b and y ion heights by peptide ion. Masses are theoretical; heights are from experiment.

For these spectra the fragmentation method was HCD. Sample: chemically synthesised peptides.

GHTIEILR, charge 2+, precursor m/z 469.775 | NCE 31
```
peak 195.088 100 "b2+"
peak 744.461 92 "y6+"
peak 643.414 44 "y5+"
peak 175.119 31 "y1+"
peak 530.330 19 "y4+"
peak 296.135 15 "b3+"
peak 441.264 8 "y7++"
peak 401.287 8 "y3+"
peak 288.203 6 "y2+"
peak 651.346 4 "b6+"
peak 326.177 3 "b6++"
```

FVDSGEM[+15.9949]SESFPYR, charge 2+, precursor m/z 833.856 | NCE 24
```
peak 435.235 100 "y3+"
peak 1420.568 52 "y12+"
peak 247.144 33 "b2+"
peak 669.336 29 "y5+"
peak 885.410 27 "y7+"
peak 362.171 25 "b3+"
peak 1305.542 24 "y11+"
peak 1218.510 24 "y10+"
peak 710.788 24 "y12++"
peak 1032.446 23 "y8+"
peak 582.303 21 "y4+"
peak 798.378 12 "y6+"
peak 1161.488 11 "y9+"
peak 1232.478 10 "b11+"
peak 653.274 9 "y11++"
peak 449.203 9 "b4+"
peak 175.119 8 "y1+"
peak 760.322 8 "y13++"
peak 635.267 7 "b6+"
peak 782.303 7 "b7+"
peak 998.377 6 "b9+"
peak 1085.409 5 "b10+"
peak 338.182 5 "y2+"
peak 609.758 4 "y10++"
peak 506.225 3 "b5+"
peak 869.335 3 "b8+"
peak 581.248 2 "y9++"
peak 516.726 1 "y8++"
peak 1492.594 1 "b13+"
peak 1519.637 1 "y13+"
peak 1329.530 1 "b12+"
```

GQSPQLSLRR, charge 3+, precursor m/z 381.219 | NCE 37
```
peak 175.119 100 "y1+"
peak 435.269 72 "y7++"
peak 186.087 41 "b2+"
peak 478.785 37 "y8++"
peak 386.743 33 "y6++"
peak 322.714 21 "y5++"
peak 644.420 13 "y5+"
peak 531.336 13 "y4+"
peak 266.172 9 "y4++"
peak 772.479 8 "y6+"
peak 273.119 5 "b3+"
```

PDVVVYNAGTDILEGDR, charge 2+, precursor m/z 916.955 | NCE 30
```
peak 312.155 100 "b3+"
peak 1323.618 96 "y12+"
peak 411.224 74 "b4+"
peak 1422.686 61 "y13+"
peak 213.087 56 "b2+"
peak 1160.554 50 "y11+"
peak 975.474 42 "y9+"
peak 1046.511 32 "y10+"
peak 510.292 29 "b5+"
peak 1521.754 15 "y14+"
peak 702.378 15 "y6+"
peak 175.119 14 "y1+"
peak 347.167 12 "y3+"
peak 589.294 10 "y5+"
peak 673.356 9 "b6+"
peak 817.405 7 "y7+"
peak 858.436 7 "b8+"
peak 476.210 6 "y4+"
peak 918.453 5 "y8+"
peak 787.398 4 "b7+"
```

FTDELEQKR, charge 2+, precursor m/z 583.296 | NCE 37
```
peak 917.469 100 "y7+"
peak 673.399 61 "y5+"
peak 560.315 56 "y4+"
peak 802.442 49 "y6+"
peak 175.119 42 "y1+"
peak 1018.516 36 "y8+"
peak 431.272 33 "y3+"
peak 249.123 18 "b2+"
peak 509.762 18 "y8++"
peak 459.238 12 "y7++"
peak 303.214 12 "y2+"
peak 364.150 12 "b3+"
peak 401.725 7 "y6++"
peak 337.203 6 "y5++"
peak 493.193 4 "b4+"
peak 280.661 1 "y4++"
peak 606.277 1 "b5+"
```

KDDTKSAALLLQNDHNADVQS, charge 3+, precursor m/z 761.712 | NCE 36
```
peak 975.979 100 "b18++"
peak 234.108 60 "y2+"
peak 930.489 55 "b9+"
peak 465.748 52 "b9++"
peak 106.050 47 "y1+"
peak 588.299 47 "b5+"
peak 1043.573 39 "b10+"
peak 522.290 38 "b10++"
peak 1025.514 35 "b19++"
peak 359.156 34 "b3+"
peak 817.405 31 "b8+"
peak 746.368 20 "b7+"
peak 244.129 17 "b2+"
peak 1156.657 16 "b11+"
peak 460.204 16 "b4+"
peak 918.466 13 "b17++"
peak 912.466 13 "y17++"
peak 675.331 11 "b6+"
peak 882.947 11 "b16++"
peak 578.832 9 "b11++"
peak 409.206 9 "b8++"
peak 757.396 8 "b14++"
peak 825.926 8 "b15++"
peak 333.177 5 "y3+"
peak 642.862 4 "b12++"
peak 443.188 3 "y8++"
```

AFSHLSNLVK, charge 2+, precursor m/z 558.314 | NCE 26
```
peak 449.261 100 "y8++"
peak 897.515 44 "y8+"
peak 870.447 43 "b8+"
peak 147.113 43 "y1+"
peak 405.745 38 "y7++"
peak 673.424 36 "y6+"
peak 560.340 31 "y5+"
peak 969.515 29 "b9+"
peak 522.795 23 "y9++"
peak 219.113 17 "b2+"
peak 810.483 17 "y7+"
peak 556.288 16 "b5+"
peak 757.363 14 "b7+"
peak 443.204 13 "b4+"
peak 246.181 10 "y2+"
peak 435.727 6 "b8++"
peak 306.145 4 "b3+"
peak 359.265 3 "y3+"
peak 643.320 2 "b6+"
peak 473.308 2 "y4+"
```

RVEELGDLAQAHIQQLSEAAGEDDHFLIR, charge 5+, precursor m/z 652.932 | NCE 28
```
peak 730.344 100 "y13++"
peak 622.307 98 "y11++"
peak 799.394 87 "b7+"
peak 586.788 85 "y10++"
peak 844.939 82 "b15++"
peak 551.270 80 "y9++"
peak 514.262 71 "b4+"
peak 783.724 58 "y21+++"
peak 780.910 48 "b14++"
peak 686.828 47 "y12++"
peak 627.346 24 "b5+"
peak 456.743 20 "b8++"
peak 717.359 19 "y19+++"
peak 760.045 19 "y20+++"
peak 630.334 17 "b17+++"
peak 175.119 17 "y1+"
peak 563.629 17 "b15+++"
peak 901.481 16 "b16++"
peak 492.261 16 "b9++"
peak 684.367 15 "b6+"
peak 912.479 14 "b8+"
peak 1101.532 14 "y9+"
peak 400.201 13 "b7++"
peak 548.355 12 "y4+"
peak 786.886 12 "y14++"
peak 401.287 12 "y3+"
peak 821.419 11 "y22+++"
peak 660.339 11 "b12++"
peak 458.238 11 "y7++"
peak 716.881 10 "b13++"
peak 915.468 10 "y7+"
peak 385.219 10 "b3+"
peak 878.768 10 "y24+++"
peak 685.414 10 "y5+"
peak 288.203 9 "y2+"
peak 693.680 9 "y18+++"
peak 314.177 8 "b5++"
peak 601.323 7 "b16+++"
peak 1172.569 7 "y10+"
peak 522.759 7 "y8++"
peak 859.761 7 "y23+++"
peak 342.687 6 "b6++"
peak 1009.519 5 "b18++"
peak 916.463 5 "y25+++"
peak 343.211 4 "y5++"
peak 391.528 4 "y10+++"
peak 520.943 4 "b14+++"
peak 1173.588 4 "b22++"
peak 487.232 4 "y13+++"
peak 556.291 4 "b10++"
peak 983.516 4 "b9+"
peak 944.997 3 "b17++"
peak 1243.607 3 "y11+"
peak 1044.511 3 "y8+"
peak 591.809 3 "b11++"
peak 256.177 3 "b2+"
peak 914.945 2 "y16++"
peak 971.487 2 "y17++"
peak 850.916 2 "y15++"
peak 673.348 2 "b18+++"
peak 415.207 2 "y11+++"
peak 257.635 2 "b4++"
peak 1075.535 2 "y19++"
peak 524.927 2 "y14+++"
peak 1040.016 1 "y18++"
peak 697.027 1 "b19+++"
peak 1182.611 1 "b11+"
peak 1045.037 1 "b19++"
peak 1372.649 1 "y12+"
peak 229.143 1 "y5+++"
```

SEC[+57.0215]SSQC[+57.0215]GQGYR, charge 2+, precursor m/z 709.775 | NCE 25
```
peak 601.737 100 "y10++"
peak 1042.437 52 "y9+"
peak 740.314 48 "y6+"
peak 955.405 39 "y8+"
peak 395.204 34 "y3+"
peak 580.284 32 "y5+"
peak 377.113 30 "b3+"
peak 868.373 27 "y7+"
peak 1202.468 27 "y10+"
peak 217.082 19 "b2+"
peak 175.119 14 "y1+"
peak 464.145 8 "b4+"
peak 679.235 8 "b6+"
peak 1024.346 7 "b9+"
peak 523.262 6 "y4+"
peak 839.266 6 "b7+"
peak 338.182 6 "y2+"
peak 551.177 5 "b5+"
peak 1244.431 4 "b11+"
peak 666.259 3 "y11++"
peak 1081.367 2 "b10+"
peak 896.287 1 "b8+"
peak 478.206 1 "y8++"
```

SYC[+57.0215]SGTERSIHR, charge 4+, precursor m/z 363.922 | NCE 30
```
peak 175.119 100 "y1+"
peak 521.773 74 "y9++"
peak 478.257 64 "y8++"
peak 312.178 27 "y2+"
peak 601.788 25 "y10++"
peak 449.746 14 "y7++"
peak 512.294 12 "y4+"
peak 399.222 10 "y6++"
```